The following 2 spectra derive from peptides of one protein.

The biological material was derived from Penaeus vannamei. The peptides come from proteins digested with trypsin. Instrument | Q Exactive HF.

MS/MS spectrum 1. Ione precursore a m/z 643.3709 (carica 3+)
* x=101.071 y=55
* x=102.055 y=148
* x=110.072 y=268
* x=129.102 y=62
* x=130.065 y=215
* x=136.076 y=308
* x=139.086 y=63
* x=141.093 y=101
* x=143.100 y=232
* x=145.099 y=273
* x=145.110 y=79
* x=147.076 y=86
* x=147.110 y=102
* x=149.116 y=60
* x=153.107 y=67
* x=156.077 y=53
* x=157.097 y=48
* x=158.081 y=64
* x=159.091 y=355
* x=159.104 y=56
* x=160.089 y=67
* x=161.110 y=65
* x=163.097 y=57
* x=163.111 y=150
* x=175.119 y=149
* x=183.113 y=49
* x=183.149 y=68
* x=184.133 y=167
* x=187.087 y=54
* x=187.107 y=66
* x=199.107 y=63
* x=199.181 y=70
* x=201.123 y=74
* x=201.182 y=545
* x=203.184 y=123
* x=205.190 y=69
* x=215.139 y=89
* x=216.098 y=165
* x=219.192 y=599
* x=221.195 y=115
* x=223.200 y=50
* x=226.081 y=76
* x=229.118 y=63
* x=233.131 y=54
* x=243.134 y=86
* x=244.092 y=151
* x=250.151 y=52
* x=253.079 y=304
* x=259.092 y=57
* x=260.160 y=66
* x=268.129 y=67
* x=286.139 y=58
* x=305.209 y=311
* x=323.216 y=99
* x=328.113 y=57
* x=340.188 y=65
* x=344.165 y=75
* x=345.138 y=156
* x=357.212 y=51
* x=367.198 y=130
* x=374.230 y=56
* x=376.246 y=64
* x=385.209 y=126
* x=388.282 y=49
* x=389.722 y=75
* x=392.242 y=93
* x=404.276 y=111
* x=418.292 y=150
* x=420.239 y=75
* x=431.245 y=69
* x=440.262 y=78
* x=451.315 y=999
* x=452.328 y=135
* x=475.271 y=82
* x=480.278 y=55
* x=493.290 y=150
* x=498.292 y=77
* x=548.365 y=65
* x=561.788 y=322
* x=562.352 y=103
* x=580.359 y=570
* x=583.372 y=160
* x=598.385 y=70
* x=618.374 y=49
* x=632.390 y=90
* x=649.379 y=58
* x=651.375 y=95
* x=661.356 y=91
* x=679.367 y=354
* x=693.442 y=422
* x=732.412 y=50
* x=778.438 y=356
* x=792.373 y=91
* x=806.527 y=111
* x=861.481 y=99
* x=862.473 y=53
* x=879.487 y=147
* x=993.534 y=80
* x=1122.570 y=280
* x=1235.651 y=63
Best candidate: (itraq8)-STWVTNELLEK(itraq8) (0.99)
Identified fragments:
102.055 → imm(E)
159.091 → imm(W)
345.138 → int(TNE)
392.242 → b1
451.315 → y1
493.290 → b2
562.352 → y2-H2O
580.359 → y2
651.375 → a3
661.356 → b3-H2O
679.367 → b3
693.442 → y3
778.438 → b4
806.527 → y4
861.481 → b5-H2O
879.487 → b5
993.534 → b6
1122.570 → b7
1235.651 → b8

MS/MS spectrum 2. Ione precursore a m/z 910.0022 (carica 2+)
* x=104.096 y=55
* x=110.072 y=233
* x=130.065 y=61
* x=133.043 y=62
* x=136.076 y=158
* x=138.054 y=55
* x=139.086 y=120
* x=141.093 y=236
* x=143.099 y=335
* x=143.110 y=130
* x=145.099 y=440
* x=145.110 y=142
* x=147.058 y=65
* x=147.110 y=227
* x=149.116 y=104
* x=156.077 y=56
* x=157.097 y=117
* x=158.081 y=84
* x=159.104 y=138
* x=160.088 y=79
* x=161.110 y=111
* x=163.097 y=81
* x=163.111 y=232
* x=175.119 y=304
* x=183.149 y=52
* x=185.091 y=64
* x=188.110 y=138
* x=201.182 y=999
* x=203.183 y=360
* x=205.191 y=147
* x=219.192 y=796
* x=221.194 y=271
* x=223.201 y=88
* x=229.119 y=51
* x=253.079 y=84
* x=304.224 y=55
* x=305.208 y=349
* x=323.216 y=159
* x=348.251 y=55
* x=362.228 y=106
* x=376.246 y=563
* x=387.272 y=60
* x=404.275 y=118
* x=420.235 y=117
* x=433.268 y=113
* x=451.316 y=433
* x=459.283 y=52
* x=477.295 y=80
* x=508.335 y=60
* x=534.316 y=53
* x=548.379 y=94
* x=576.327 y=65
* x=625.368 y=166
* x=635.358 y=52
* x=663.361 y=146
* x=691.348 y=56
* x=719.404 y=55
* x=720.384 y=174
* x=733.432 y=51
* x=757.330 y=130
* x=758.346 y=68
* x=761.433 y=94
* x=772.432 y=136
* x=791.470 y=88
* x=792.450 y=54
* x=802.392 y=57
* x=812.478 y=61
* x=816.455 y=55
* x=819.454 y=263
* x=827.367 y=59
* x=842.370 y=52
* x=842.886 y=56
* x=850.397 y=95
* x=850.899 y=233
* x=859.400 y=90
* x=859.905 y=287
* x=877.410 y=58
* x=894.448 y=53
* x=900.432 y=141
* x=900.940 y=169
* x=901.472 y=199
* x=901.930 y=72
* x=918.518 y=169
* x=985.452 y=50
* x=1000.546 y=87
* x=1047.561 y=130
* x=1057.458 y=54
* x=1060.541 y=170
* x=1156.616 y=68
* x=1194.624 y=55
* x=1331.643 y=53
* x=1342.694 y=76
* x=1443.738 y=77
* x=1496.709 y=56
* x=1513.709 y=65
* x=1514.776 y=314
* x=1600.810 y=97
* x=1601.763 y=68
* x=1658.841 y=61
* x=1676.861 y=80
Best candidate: (itraq8)-ATGEGVVEFC(pam)K(itraq8) (0.90)
Identified fragments:
348.251 → a1
376.246 → b1
451.316 → y1
459.283 → b2-H2O
477.295 → b2
534.316 → b3
625.368 → y2
663.361 → b4
720.384 → b5
772.432 → y3
819.454 → b6
901.472 → y4
918.518 → b7
1000.546 → y5
1047.561 → b8
1156.616 → y7
1194.624 → b9
1342.694 → y9
1443.738 → y10

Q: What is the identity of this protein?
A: Hrp65 protein (C7M84_020310, A0A423SCI3).

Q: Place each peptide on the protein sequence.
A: STWVTNELLEK (118-128), ATGEGVVEFCK (149-159).

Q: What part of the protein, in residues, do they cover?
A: Out of 316 residues, 22; that is 7%.